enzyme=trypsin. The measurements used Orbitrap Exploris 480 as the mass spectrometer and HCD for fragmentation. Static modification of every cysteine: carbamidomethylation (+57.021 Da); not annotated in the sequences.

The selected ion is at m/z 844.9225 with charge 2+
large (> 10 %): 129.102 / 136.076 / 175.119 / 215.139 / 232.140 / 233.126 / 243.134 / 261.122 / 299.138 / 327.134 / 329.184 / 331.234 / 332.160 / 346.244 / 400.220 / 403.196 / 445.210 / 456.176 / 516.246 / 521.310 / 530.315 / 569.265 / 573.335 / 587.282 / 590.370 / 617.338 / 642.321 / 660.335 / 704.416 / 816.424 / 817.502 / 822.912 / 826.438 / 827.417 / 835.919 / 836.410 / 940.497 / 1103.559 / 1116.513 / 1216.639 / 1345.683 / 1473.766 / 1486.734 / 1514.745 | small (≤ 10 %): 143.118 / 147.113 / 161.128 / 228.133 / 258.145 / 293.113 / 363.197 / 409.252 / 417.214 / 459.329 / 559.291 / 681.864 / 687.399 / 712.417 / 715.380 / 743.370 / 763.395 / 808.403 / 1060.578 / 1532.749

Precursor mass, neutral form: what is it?
With 1.00728 as the proton mass, (m/z − 1.00728) × 2 = 1687.830 Da.

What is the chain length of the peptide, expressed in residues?
The peptide is 13 residues long.

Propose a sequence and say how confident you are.
* YYELYNNRPISTR, 99%

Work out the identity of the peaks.
imm(Y) (136.076), y(1) (175.119), int. EL-CO (215.139), int. EL (243.134), int. YE (293.113), a(2) (299.138), b(2) (327.134), y(3) (363.197), b(3) (456.176), b(4) (569.265), y(5) (573.335), y(10)++ (617.338), y(11)++ (681.864), y(6)-NH3 (712.417), y(12)++ (763.395), parent-H2O++ (835.919), parent-NH3++ (836.410), y(8)-NH3 (940.497), y(9)-NH3 (1103.559), b(8) (1116.513), y(10)-NH3 (1216.639), y(11)-NH3 (1345.683), a(12) (1486.734), b(12) (1514.745)

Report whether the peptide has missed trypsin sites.
No site was missed.

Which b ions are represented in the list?
b2, b3, b4, b8 and b12.